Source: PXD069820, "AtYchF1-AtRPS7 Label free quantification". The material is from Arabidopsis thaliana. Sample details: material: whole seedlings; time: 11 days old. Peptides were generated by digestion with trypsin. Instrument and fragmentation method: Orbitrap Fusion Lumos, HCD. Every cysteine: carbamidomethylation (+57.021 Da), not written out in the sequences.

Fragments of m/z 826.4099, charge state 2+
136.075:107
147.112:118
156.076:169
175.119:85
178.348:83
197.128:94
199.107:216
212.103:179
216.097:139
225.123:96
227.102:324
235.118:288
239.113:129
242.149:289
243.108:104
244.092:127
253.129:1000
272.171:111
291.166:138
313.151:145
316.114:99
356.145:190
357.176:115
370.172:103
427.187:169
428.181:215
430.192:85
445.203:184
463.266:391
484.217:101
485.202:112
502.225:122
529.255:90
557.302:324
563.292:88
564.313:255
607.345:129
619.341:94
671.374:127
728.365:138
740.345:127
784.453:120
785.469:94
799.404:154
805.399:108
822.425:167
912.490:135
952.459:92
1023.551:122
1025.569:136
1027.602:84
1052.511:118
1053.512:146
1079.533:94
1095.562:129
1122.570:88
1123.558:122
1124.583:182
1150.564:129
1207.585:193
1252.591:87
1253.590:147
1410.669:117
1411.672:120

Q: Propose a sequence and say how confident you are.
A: IQDEASETTITPLPH (99%)

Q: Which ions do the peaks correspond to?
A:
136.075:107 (?)
147.112:118 (?)
156.076:169 (y1)
175.119:85 (?)
178.348:83 (?)
197.128:94 (?)
199.107:216 (?)
212.103:179 (?)
216.097:139 (?)
225.123:96 (b2-NH3)
227.102:324 (?)
235.118:288 (y2-H2O)
239.113:129 (?)
242.149:289 (b2)
243.108:104 (?)
244.092:127 (?)
253.129:1000 (y2)
272.171:111 (?)
291.166:138 (?)
313.151:145 (?)
316.114:99 (DEA internal)
356.145:190 (?)
357.176:115 (b3)
370.172:103 (?)
427.187:169 (?)
428.181:215 (?)
430.192:85 (?)
445.203:184 (?)
463.266:391 (y4)
484.217:101 (?)
485.202:112 (?)
502.225:122 (?)
529.255:90 (?)
557.302:324 (?)
563.292:88 (?)
564.313:255 (y5)
607.345:129 (?)
619.341:94 (?)
671.374:127 (?)
728.365:138 (?)
740.345:127 (?)
784.453:120 (?)
785.469:94 (?)
799.404:154 (?)
805.399:108 (?)
822.425:167 (?)
912.490:135 (?)
952.459:92 (?)
1023.551:122 (?)
1025.569:136 (?)
1027.602:84 (?)
1052.511:118 (?)
1053.512:146 (?)
1079.533:94 (?)
1095.562:129 (y10)
1122.570:88 (?)
1123.558:122 (?)
1124.583:182 (?)
1150.564:129 (?)
1207.585:193 (?)
1252.591:87 (?)
1253.590:147 (?)
1410.669:117 (y13)
1411.672:120 (y13 isotope)

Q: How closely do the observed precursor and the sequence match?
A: The theoretical value, m/z 826.4123, yields a relative error of -2.9 ppm.